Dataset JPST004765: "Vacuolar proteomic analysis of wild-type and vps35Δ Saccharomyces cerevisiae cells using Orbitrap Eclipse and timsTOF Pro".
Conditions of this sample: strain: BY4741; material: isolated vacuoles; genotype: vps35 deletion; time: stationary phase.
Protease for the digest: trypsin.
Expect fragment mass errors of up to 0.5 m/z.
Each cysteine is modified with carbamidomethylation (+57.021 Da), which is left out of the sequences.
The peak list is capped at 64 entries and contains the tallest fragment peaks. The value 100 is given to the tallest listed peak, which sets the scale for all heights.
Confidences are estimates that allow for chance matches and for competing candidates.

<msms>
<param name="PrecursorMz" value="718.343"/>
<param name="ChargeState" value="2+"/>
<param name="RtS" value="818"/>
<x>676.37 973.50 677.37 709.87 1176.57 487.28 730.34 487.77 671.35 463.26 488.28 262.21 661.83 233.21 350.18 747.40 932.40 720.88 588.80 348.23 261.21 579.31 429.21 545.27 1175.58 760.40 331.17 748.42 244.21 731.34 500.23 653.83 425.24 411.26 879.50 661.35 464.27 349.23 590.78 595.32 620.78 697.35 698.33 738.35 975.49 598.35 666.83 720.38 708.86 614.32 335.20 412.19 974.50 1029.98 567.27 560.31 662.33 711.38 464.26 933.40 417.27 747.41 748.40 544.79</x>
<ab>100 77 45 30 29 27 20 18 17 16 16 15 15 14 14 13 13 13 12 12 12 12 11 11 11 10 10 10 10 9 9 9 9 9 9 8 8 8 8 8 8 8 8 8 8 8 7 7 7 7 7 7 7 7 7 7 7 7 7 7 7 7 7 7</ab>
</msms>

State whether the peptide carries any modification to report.
No reportable modification.

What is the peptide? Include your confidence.
IFSDPEAPGYDPK (probable, 90%)

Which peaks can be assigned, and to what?
244.21	y2
579.31	y5
676.37	y6
747.40	y7
973.50	y9
487.28	y9++
544.79	y10++
1175.58	y11
661.83	y12++
261.21	b2
348.23	b3
463.26	b4
560.31	b5
760.40	b7
730.34	y7-NH3
671.35	b6-H2O
233.21	a2
661.35	a6
464.26	b4 M+1
677.37	y6 M+1
731.34	y7-NH3 M+1
974.50	y9 M+1

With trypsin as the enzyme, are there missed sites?
Missed sites: 0.

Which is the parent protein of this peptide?
Pleiotropic ABC efflux transporter of multiple drugs (PDR5, P33302), residues 82 to 94.

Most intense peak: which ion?
It is y6 at m/z 676.37: the last 6 residues (PGYDPK), charge 1+.